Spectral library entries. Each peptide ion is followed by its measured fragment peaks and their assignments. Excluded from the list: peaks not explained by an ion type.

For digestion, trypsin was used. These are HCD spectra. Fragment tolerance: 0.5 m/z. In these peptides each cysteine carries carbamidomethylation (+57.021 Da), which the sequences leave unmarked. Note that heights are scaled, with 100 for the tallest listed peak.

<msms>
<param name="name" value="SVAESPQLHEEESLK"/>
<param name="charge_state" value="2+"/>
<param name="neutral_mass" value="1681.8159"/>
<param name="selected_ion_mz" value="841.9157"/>
<ions>
<pt m_z="147.1" abundance="19" annotation="y1+"/>
<pt m_z="159.0" abundance="86" annotation="a2+"/>
<pt m_z="187.1" abundance="65" annotation="b2+"/>
<pt m_z="258.1" abundance="45" annotation="b3+"/>
<pt m_z="260.1" abundance="11" annotation="y2+"/>
<pt m_z="347.2" abundance="21" annotation="y3+"/>
<pt m_z="387.2" abundance="11" annotation="b4+"/>
<pt m_z="476.3" abundance="15" annotation="y4+"/>
<pt m_z="605.3" abundance="60" annotation="y5+"/>
<pt m_z="648.8" abundance="14" annotation="y11++"/>
<pt m_z="734.3" abundance="35" annotation="y6+"/>
<pt m_z="735.3" abundance="13" annotation="y6+ isotope"/>
<pt m_z="871.4" abundance="50" annotation="y7+"/>
<pt m_z="872.4" abundance="29" annotation="y7+ isotope"/>
<pt m_z="932.5" abundance="14" annotation="b9-NH3+"/>
<pt m_z="984.5" abundance="34" annotation="y8+"/>
<pt m_z="985.5" abundance="18" annotation="y8+ isotope"/>
<pt m_z="1112.6" abundance="17" annotation="y9+"/>
<pt m_z="1191.6" abundance="11" annotation="y10-H2O+"/>
<pt m_z="1209.6" abundance="100" annotation="y10+"/>
<pt m_z="1210.6" abundance="52" annotation="y10+ isotope"/>
<pt m_z="1296.7" abundance="35" annotation="y11+"/>
<pt m_z="1297.6" abundance="21" annotation="y11+ isotope"/>
<pt m_z="1425.7" abundance="15" annotation="y12+"/>
<pt m_z="1426.7" abundance="10" annotation="y12+ isotope"/>
<pt m_z="1496.7" abundance="17" annotation="y13+"/>
<pt m_z="1497.6" abundance="14" annotation="y13+ isotope"/>
</ions>
</msms>
Probability: 99%

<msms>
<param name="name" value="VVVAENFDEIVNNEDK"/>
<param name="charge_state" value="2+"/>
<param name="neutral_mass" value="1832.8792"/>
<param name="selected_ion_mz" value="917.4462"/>
<ions>
<pt m_z="171.1" abundance="100" annotation="a2+"/>
<pt m_z="199.1" abundance="94" annotation="b2+"/>
<pt m_z="244.1" abundance="13" annotation="y2-H2O+"/>
<pt m_z="245.1" abundance="14" annotation="y2-NH3+"/>
<pt m_z="262.1" abundance="17" annotation="y2+"/>
<pt m_z="270.2" abundance="23" annotation="a3+"/>
<pt m_z="298.2" abundance="39" annotation="b3+"/>
<pt m_z="369.1" abundance="9" annotation="b4+"/>
<pt m_z="373.2" abundance="12" annotation="y3-H2O+"/>
<pt m_z="391.1" abundance="12" annotation="y3+"/>
<pt m_z="488.2" abundance="12" annotation="y4-NH3+"/>
<pt m_z="505.2" abundance="28" annotation="y4+"/>
<pt m_z="602.3" abundance="15" annotation="y5-NH3+"/>
<pt m_z="619.3" abundance="72" annotation="y5+"/>
<pt m_z="620.3" abundance="11" annotation="y5+ isotope"/>
<pt m_z="718.3" abundance="54" annotation="y6+"/>
<pt m_z="719.3" abundance="15" annotation="y6+ isotope"/>
<pt m_z="831.4" abundance="29" annotation="y7+"/>
<pt m_z="960.4" abundance="24" annotation="y8+"/>
<pt m_z="961.5" abundance="9" annotation="y8+ isotope"/>
<pt m_z="1058.5" abundance="9" annotation="y9-NH3+"/>
<pt m_z="1075.5" abundance="36" annotation="y9+"/>
<pt m_z="1076.4" abundance="11" annotation="y9+ isotope"/>
<pt m_z="1222.6" abundance="19" annotation="y10+"/>
<pt m_z="1223.5" abundance="11" annotation="y10+ isotope"/>
<pt m_z="1319.5" abundance="12" annotation="y11-NH3+"/>
<pt m_z="1336.5" abundance="17" annotation="y11+"/>
<pt m_z="1337.6" abundance="15" annotation="y11+ isotope"/>
<pt m_z="1465.5" abundance="9" annotation="y12+"/>
<pt m_z="1536.7" abundance="16" annotation="y13+"/>
<pt m_z="1537.7" abundance="14" annotation="y13+ isotope"/>
</ions>
</msms>
Probability: 99%